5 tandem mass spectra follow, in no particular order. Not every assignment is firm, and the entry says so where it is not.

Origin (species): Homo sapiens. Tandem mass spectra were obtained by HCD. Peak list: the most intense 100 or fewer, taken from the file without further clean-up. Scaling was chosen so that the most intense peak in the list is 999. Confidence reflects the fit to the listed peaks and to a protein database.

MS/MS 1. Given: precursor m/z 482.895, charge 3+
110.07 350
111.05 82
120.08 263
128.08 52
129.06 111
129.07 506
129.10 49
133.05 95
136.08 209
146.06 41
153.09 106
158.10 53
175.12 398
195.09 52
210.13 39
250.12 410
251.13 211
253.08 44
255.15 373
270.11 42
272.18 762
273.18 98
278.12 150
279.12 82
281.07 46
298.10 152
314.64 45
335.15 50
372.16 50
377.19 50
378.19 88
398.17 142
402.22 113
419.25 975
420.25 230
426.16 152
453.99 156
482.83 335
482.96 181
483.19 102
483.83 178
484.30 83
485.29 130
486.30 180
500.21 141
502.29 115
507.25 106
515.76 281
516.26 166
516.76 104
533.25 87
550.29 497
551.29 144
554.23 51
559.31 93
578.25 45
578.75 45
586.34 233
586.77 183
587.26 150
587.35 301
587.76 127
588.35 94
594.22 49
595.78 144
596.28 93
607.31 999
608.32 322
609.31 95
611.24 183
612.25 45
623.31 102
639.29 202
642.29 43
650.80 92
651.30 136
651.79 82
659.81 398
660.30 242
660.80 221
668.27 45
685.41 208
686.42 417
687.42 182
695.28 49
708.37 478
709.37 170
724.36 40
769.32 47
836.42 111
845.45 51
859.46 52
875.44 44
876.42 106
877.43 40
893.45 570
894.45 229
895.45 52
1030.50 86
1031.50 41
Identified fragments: none
ID: not identified

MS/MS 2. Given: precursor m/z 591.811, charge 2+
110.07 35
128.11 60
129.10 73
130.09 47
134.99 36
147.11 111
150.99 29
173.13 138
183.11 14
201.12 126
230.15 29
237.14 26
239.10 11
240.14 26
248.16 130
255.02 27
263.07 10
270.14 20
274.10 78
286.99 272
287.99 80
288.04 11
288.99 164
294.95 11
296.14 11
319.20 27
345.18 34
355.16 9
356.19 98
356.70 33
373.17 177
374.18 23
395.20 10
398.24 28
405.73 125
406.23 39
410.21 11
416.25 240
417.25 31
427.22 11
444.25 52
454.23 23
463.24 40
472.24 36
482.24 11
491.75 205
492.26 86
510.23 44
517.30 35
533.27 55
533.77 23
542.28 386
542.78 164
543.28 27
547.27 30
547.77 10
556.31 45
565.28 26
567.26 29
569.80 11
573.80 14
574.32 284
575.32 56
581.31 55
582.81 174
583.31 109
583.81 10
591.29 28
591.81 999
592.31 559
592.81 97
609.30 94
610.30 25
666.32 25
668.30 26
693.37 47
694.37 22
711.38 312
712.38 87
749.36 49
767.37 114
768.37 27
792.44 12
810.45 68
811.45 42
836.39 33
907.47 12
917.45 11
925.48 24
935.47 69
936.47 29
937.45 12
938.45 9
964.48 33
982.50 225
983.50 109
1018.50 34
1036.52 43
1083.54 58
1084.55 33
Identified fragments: 147.11 y1 +K; 248.16 y2 +T; 319.20 y3 +A; 416.25 y4 +P; 517.30 y5 +T; 574.32 y6 +G; 711.38 y7 +H; 356.19 y7^2+; 810.45 y8 +V; 405.73 y8^2+; 925.48 y9 +D; 463.24 y9^2+; 982.50 y10 +G; 491.75 y10^2+; 1083.54 y11 +T; 542.28 y11^2+; 201.12 b2 +VT; 373.17 b4 +GD; 472.24 b5 +V; 609.30 b6 +H; 666.32 b7 +G; 767.37 b8 +T; 935.47 b10 +PA; 1036.52 b11 +T; 129.10 y1-H2O; 130.09 y1-NH3; 398.24 y4-H2O; 556.31 y6-H2O; 693.37 y7-H2O; 792.44 y8-H2O; 907.47 y9-H2O; 964.48 y10-H2O; 533.27 y11-H2O^2+; 183.11 b2-H2O; 240.14 b3-H2O; 355.16 b4-H2O; 454.23 b5-H2O; 749.36 b8-H2O; 917.45 b10-H2O; 1018.50 b11-H2O; 173.13 a2; 230.15 a3; 345.18 a4; 444.25 a5; 581.31 a6; 582.81 prec-H2O^2+; 591.81 prec^2+; 237.14 VH internal; 270.14 TPA internal; 274.10 TGD internal; 296.14 HGT internal; 395.20 VHGT internal; 110.07 imm(H); 356.70 y7^2+ 13C; 374.18 b4 13C; 406.23 y8^2+ 13C; 417.25 y4 13C; 492.26 y10^2+ 13C; 533.77 y11-H2O^2+ 13C; 542.78 y11^2+ 13C; 543.28 y11^2+ 13C2; 575.32 y6 13C; 583.31 prec-H2O^2+ 13C; 583.81 prec-H2O^2+ 13C2; 592.31 prec^2+ 13C; 592.81 prec^2+ 13C2; 610.30 b6 13C; 694.37 y7-H2O 13C; 712.38 y7 13C; 768.37 b8 13C; 811.45 y8 13C; 936.47 b10 13C; 983.50 y10 13C; 1084.55 y11 13C
ID: VTGDVHGTPATK (99%)
Order not shown by the fragments: none

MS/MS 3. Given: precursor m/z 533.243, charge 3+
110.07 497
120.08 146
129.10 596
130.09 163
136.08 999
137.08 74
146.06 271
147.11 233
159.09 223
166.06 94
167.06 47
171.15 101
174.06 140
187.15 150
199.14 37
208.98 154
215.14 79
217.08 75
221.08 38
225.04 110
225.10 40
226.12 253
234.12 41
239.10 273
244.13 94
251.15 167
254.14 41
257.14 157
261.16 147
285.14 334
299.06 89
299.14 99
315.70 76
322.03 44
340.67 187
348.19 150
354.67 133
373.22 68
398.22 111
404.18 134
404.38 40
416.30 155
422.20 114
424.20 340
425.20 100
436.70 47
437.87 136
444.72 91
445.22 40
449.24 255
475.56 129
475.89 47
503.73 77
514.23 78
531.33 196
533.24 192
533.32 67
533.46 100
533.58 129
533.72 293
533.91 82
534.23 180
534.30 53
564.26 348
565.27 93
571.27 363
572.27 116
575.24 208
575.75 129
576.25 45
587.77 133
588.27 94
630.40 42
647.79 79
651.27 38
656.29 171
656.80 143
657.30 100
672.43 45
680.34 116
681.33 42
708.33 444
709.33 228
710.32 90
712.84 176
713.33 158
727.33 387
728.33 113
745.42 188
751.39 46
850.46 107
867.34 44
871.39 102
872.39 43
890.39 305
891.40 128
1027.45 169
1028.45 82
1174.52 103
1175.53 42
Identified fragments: 147.11 y1 +K; 261.16 y2 +N; 348.19 y3 +S; 449.24 y4 +T; 564.26 y5 +D; 727.33 y6 +Y; 890.39 y7 +Y; 1027.45 y8 +H; 514.23 y8^2+; 1174.52 y9 +F; 587.77 y9^2+; 656.29 y10^2+ +H; 437.87 y10^3+; 712.84 y11^2+ +L; 475.56 y11^3+; 174.06 b1 +(+42.01)-M; 424.20 b3 +LH; 571.27 b4 +F; 708.33 b5 +H; 354.67 b5^2+; 871.39 b6 +Y; 575.24 b8^2+ +YD; 129.10 y1-H2O; 130.09 y1-NH3; 244.13 y2-NH3; 146.06 a1; 680.34 a5; 217.08 DT internal; 251.15 LH internal; 257.14 HF-CO internal; 285.14 HF internal; 398.22 LHF internal; 110.07 imm(H); 120.08 imm(F); 136.08 imm(Y); 137.08 imm(Y) 13C; 425.20 b3 13C; 475.89 y11^3+ 13C; 565.27 y5 13C; 572.27 b4 13C; 575.75 b8^2+ 13C; 576.25 b8^2+ 13C2; 588.27 y9^2+ 13C; 656.80 y10^2+ 13C; 657.30 y10^2+ 13C2; 713.33 y11^2+ 13C; 728.33 y6 13C; 872.39 b6 13C; 891.40 y7 13C; 1028.45 y8 13C; 1175.53 y9 13C
ID: (+42.01)-MLHFHYYDTSNK (99%)
Order not shown by the fragments: none

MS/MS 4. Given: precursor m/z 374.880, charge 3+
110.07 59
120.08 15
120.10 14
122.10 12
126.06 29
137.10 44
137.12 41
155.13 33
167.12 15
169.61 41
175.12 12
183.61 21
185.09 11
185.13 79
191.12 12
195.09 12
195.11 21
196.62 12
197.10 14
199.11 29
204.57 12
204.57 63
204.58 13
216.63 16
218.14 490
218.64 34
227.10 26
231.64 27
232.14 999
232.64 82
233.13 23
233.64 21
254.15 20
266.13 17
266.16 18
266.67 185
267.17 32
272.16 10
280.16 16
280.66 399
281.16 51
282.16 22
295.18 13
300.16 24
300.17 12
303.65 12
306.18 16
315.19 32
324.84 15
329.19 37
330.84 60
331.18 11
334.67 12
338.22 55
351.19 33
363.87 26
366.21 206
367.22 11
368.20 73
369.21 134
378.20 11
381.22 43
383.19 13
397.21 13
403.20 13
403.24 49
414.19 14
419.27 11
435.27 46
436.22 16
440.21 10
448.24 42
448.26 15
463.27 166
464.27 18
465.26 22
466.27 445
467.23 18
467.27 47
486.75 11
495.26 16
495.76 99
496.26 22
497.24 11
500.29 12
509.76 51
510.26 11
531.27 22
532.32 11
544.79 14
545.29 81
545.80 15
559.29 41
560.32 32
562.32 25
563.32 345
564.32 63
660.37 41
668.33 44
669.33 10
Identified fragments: 175.12 y1 +R; 660.37 y6; 272.16 y8^3+ +GP; 110.07 imm(H)
ID: K(+43.01)HGPPPPPPR (20%) or (+43.01)-KHGPPPPPPR (15%) or none of these (65%)
Localization is not certain.

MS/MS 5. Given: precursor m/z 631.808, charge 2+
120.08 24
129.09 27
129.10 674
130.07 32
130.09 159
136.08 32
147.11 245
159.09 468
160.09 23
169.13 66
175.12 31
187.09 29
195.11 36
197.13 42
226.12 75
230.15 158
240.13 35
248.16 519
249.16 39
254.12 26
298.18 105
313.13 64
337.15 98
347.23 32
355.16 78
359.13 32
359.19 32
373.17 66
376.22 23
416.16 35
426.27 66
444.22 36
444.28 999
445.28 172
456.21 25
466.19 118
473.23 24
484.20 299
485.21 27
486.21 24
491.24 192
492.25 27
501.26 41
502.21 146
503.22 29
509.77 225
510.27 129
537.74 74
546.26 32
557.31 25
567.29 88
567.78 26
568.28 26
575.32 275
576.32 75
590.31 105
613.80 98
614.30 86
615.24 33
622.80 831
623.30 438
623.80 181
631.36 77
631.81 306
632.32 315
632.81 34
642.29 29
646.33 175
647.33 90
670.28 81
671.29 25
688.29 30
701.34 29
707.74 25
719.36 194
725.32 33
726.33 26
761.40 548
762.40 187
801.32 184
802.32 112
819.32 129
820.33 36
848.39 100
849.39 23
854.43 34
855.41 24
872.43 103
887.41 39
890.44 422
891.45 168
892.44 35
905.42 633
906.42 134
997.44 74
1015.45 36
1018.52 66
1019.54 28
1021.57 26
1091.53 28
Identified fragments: 147.11 y1 +K; 248.16 y2 +T; 347.23 y3 +V; 444.28 y4 +P; 575.32 y5 +M; 761.40 y6 +W; 890.44 y7 +E; 509.77 y8^2+ +K; 567.29 y9^2+ +D; 373.17 b3 +EDK; 502.21 b4 +E; 688.29 b5 +W; 1015.45 b8 +MPV; 129.10 y1-H2O; 130.09 y1-NH3; 230.15 y2-H2O; 426.27 y4-H2O; 557.31 y5-H2O; 872.43 y7-H2O; 501.26 y8-NH3^2+; 355.16 b3-H2O; 484.20 b4-H2O; 670.28 b5-H2O; 801.32 b6-H2O; 997.44 b8-H2O; 622.80 prec-H2O^2+; 631.81 prec^2+; 169.13 PV-CO internal; 197.13 PV internal; 298.18 PVT internal; 159.09 imm(W); 160.09 imm(W) 13C; 249.16 y2 13C; 445.28 y4 13C; 485.21 b4-H2O 13C; 503.22 b4 13C; 510.27 y8^2+ 13C; 567.78 y9^2+ 13C; 568.28 y9^2+ 13C2; 576.32 y5 13C; 623.30 prec-H2O^2+ 13C; 623.80 prec-H2O^2+ 13C2; 671.29 b5-H2O 13C; 762.40 y6 13C; 802.32 b6-H2O 13C; 891.45 y7 13C; 892.44 y7 13C2
ID: EDKEWMPVTK (99%)
Order not shown by the fragments: none